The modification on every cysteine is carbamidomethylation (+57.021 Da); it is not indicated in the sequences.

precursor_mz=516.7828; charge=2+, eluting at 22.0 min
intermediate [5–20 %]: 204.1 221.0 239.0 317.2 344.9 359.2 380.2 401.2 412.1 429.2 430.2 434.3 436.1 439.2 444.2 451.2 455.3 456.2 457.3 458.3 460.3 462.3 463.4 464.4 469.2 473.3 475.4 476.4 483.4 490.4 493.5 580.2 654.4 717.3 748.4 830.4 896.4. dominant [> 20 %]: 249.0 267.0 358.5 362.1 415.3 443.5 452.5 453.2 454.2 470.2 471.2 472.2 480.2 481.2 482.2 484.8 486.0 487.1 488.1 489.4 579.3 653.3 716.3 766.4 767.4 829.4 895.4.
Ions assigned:
- y7, 766.4
- b2, 267.0
- y6, 653.3
- y8, 895.4
- y7 isotope, 767.4
- b3-H2O, 362.1
- b6, 716.3
- y4, 454.2
- b7, 829.4
- b5, 579.3
- b2-H2O, 249.0
- y3, 317.2
- y2, 204.1
- b3, 380.2
- y8 isotope, 896.4
- a2, 239.0
- y6 isotope, 654.4
- b4, 451.2
- b6 isotope, 717.3
- b7 isotope, 830.4
- b5 isotope, 580.2
Candidate sequences:
#1 HEIAQHLGK 99%
Modified residues: none | Elemental formula: C45H73N15O13 | Theoretical neutral mass: 1031.5512 Da | Matched intensity: 38% | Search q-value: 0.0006 | Measured neutral mass: 1031.551 Da | Order not fixed by the main ion series: G8-K9

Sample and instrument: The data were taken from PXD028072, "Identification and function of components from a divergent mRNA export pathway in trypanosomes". The sample was prepared from Trypanosoma cruzi Dm28c. Experimental condition: strain: Dm28c; treatment: pull-down bait TcSub2. Protease used: trypsin. MS used: LTQ Orbitrap XL ETD. Fragments were measured at unit resolution, so match them within 0.5 m/z.